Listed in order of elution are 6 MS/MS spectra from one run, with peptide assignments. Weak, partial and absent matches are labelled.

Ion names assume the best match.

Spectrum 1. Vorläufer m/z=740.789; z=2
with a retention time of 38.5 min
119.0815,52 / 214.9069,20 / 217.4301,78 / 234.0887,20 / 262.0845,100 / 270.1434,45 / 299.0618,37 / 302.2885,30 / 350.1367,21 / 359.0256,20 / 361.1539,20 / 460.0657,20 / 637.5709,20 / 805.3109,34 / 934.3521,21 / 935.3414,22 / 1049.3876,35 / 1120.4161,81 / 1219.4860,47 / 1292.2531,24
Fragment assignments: 805.3109 -> y7 | 934.3521 -> y8 +E | 1049.3876 -> y9 +D | 1120.4161 -> y10 +A | 1219.4860 -> y11 +V | 262.0845 -> b2 +TC(cam) | 361.1539 -> b3 +V | 234.0887 -> a2
Rank 1: TC(cam)VADESAENC(cam)D(-h2o)K
Reliability: 0.25
Other candidates: TC(cam)VADES(-h2o)AENC(cam)DK [0.10]; something else [0.65]
The peaks do not settle the modification site.

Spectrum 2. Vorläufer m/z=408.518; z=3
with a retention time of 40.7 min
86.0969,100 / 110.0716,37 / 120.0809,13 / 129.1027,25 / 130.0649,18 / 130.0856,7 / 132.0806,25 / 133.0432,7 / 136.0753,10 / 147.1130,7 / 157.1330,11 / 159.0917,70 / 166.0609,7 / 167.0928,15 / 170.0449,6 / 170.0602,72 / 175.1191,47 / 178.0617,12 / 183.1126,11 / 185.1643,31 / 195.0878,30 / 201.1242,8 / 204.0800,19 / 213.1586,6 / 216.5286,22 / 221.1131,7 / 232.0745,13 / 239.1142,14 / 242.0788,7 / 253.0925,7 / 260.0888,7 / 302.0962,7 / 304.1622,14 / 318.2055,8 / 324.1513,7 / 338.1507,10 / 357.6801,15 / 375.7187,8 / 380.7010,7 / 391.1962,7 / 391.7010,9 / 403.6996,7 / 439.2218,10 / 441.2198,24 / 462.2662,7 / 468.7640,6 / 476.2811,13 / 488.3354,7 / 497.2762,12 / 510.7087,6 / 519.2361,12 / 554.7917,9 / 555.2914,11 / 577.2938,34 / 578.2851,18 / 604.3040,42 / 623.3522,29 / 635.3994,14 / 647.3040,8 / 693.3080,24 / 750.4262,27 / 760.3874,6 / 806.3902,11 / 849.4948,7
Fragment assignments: 175.1191 -> y1 +R | 304.1622 -> y2 +E | 441.2198 -> y3 +H | 221.1131 -> y3^2 | 578.2851 -> y4 +H | 693.3080 -> y5 +S(fo) | 806.3902 -> y6 +L | 403.6996 -> y6^2 | 439.2218 -> y7^2 +A | 519.2361 -> y8^2 +C(cam) | 338.1507 -> y5-H2O^2 | 86.0969 -> Imm-L/I | 110.0716 -> Imm-H | 133.0432 -> Imm-C(cam) | 159.0917 -> Imm-W
Rank 1: WC(cam)ALS(fo)HHER
Reliability: 0.90
Other candidates: -
Elemental formula: C52H74N18O15S

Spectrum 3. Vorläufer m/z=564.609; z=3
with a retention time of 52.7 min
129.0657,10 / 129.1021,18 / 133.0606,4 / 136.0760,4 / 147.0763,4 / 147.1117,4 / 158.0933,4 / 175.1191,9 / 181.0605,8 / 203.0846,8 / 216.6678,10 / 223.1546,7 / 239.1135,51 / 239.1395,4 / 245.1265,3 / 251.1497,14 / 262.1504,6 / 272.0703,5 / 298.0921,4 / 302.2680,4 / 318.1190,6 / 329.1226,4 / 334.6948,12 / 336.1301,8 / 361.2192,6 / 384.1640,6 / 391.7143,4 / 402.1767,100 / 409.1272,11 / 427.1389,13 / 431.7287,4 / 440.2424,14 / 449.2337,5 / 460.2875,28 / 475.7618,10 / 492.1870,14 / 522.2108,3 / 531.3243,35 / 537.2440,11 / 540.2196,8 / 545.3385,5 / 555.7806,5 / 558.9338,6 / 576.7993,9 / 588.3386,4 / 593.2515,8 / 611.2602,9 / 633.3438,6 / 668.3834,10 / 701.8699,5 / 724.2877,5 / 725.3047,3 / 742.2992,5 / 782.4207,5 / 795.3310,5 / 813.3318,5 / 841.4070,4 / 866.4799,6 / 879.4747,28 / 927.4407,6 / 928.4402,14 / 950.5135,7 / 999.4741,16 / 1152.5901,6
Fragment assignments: 175.1191 -> y1 +R | 262.1504 -> y2 +S | 361.2192 -> y3 +V | 460.2875 -> y4 +V | 531.3243 -> y5 +A | 668.3834 -> y6 +H | 334.6948 -> y6^2 | 782.4207 -> y7 +N | 391.7143 -> y7^2 | 879.4747 -> y8 +P | 440.2424 -> y8^2 | 950.5135 -> y9 +A | 475.7618 -> y9^2 | 1152.5901 -> y11 +AM | 576.7993 -> y11^2 | 633.3438 -> y12^2 +L | 701.8699 -> y13^2 +H | 427.1389 -> b3 +(ac)-SC(cam)H | 540.2196 -> b4 +L | 611.2602 -> b5 +A | 742.2992 -> b6 +M | 813.3318 -> b7 +A | 158.0933 -> y1-NH3 | 245.1265 -> y2-NH3 | 431.7287 -> y8-NH3^2 | 272.0703 -> b2-H2O | 409.1272 -> b3-H2O | 522.2108 -> b4-H2O | 593.2515 -> b5-H2O | 724.2877 -> b6-H2O | 795.3310 -> b7-H2O | 558.9338 -> precursor-NH3^3 | 203.0846 -> internal AM | 223.1546 -> internal HL-CO | 251.1497 -> internal HL
Rank 1: (ac)-SC(cam)HLAMAPNHAVVSR
Reliability: 0.85
Other candidates: something else [0.15]
Elemental formula: C70H114N24O21S2

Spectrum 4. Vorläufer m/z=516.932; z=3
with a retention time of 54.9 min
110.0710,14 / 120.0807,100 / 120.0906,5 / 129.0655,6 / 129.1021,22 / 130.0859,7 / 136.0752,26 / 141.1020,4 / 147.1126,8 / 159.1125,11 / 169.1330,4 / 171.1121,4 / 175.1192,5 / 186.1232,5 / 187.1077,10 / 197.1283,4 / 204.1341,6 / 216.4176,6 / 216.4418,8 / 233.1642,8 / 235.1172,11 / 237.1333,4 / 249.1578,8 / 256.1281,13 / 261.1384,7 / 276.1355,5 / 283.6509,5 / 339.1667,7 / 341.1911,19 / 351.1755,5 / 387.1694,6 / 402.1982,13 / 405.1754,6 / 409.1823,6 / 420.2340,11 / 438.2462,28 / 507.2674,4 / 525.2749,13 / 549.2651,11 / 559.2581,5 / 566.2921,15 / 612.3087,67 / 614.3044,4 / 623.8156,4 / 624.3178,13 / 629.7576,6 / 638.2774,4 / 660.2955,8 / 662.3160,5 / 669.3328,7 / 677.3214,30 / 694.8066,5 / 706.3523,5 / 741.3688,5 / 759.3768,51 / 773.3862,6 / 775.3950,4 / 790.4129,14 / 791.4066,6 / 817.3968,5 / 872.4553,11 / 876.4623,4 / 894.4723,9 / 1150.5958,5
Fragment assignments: 147.1126 -> y1 +K | 204.1341 -> y2 +G | 341.1911 -> y3 +H | 438.2462 -> y4 +P | 525.2749 -> y5 +S | 612.3087 -> y6 +S | 759.3768 -> y7 +F | 872.4553 -> y8 +L | 402.1982 -> b3 +SK(cam)E | 549.2651 -> b4 +F | 677.3214 -> b5 +Q | 339.1667 -> b5^2 | 790.4129 -> b6 +L | 129.1021 -> y1-H2O | 130.0859 -> y1-NH3 | 186.1232 -> y2-H2O | 187.1077 -> y2-NH3 | 420.2340 -> y4-H2O | 507.2674 -> y5-H2O | 741.3688 -> y7-H2O | 256.1281 -> b2-NH3 | 660.2955 -> b5-NH3 | 773.3862 -> b6-NH3 | 235.1172 -> internal PH | 276.1355 -> internal FQ | 405.1754 -> internal EFQ | 409.1823 -> internal SSPH | 110.0710 -> Imm-H | 120.0807 -> Imm-F
Rank 1: SK(cam)EFQLFSSPHGK
Reliability: 0.45
Other candidates: (cam)-SKEFQLFSSPHGK [0.30]; something else [0.25]
The peaks do not settle the modification site.

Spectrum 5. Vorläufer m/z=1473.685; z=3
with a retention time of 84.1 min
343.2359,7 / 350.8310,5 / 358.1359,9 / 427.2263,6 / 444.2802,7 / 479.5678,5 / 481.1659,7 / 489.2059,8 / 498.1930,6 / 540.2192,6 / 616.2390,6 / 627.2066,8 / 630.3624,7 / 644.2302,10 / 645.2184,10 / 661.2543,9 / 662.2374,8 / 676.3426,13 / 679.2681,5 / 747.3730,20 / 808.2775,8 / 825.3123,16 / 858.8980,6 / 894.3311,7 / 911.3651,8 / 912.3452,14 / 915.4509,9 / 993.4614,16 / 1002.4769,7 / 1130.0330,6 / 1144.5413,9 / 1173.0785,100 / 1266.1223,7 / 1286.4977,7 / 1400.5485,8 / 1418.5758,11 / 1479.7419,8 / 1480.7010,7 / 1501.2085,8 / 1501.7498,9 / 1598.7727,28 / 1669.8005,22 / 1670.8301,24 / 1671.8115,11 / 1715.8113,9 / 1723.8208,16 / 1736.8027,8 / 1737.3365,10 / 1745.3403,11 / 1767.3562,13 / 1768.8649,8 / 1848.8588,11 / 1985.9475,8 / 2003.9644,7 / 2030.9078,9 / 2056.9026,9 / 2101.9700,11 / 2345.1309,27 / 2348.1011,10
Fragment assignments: 343.2359 -> y3 +VPK | 444.2802 -> y4 +T | 630.3624 -> y5 +W | 1501.7498 -> y12 | 1598.7727 -> y13 +P | 1669.8005 -> y14 +A | 1768.8649 -> y15 +V | 2345.1309 -> y21 | 1173.0785 -> y21^2 | 1266.1223 -> y23^2 +SV | 358.1359 -> b3 +NNE | 679.2681 -> b6 +GTY | 1418.5758 -> b12 | 498.1930 -> b5-H2O | 661.2543 -> b6-H2O | 662.2374 -> b6-NH3 | 825.3123 -> b7-NH3 | 911.3651 -> b8-H2O | 912.3452 -> b8-NH3 | 1286.4977 -> b11-NH3 | 1400.5485 -> b12-H2O
Rank 1: NNEGTYYSPNYN(deam)PQSRSVPPSASHVAPTETFTYEWTVPK picked at isotope +2
Reliability: 0.40
Other candidates: NNEGTYYSPN(deam)YNPQSRSVPPSASHVAPTETFTYEWTVPK picked at isotope +2 [0.25]; NNEGTYYSPNYNPQ(deam)SRSVPPSASHVAPTETFTYEWTVPK picked at isotope +2 [0.20]; NNEGTYYSPNYNPQSRSVPPSASHVAPTETFTYEWTVPK picked at isotope +3 [0.05]
The 1 Da shift has two readings: isotope or deamidation.

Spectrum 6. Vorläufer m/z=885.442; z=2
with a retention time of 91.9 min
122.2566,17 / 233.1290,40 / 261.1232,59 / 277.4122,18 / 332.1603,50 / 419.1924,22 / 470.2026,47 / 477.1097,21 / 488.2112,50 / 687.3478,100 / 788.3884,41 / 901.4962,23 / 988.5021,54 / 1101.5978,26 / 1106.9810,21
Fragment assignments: 687.3478 -> y5 | 788.3884 -> y6 +T | 988.5021 -> y8 +SL | 1101.5978 -> y9 +L | 261.1232 -> b2 +(+26)-YA | 332.1603 -> b3 +A | 419.1924 -> b4 +S | 488.2112 -> b5-H2O | 233.1290 -> a2
Rank 1: (+26)-YAASSYLSLTPEQWK
Reliability: 0.90
Other candidates: -

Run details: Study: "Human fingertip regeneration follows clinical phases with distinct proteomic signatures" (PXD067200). The sample derives from Homo sapiens. Recorded for this sample: material: wound fluid; clinical group: fingertip amputation wound; treatment: silicone finger cap. The peptides result from digestion with trypsin. Measured on Q Exactive HF.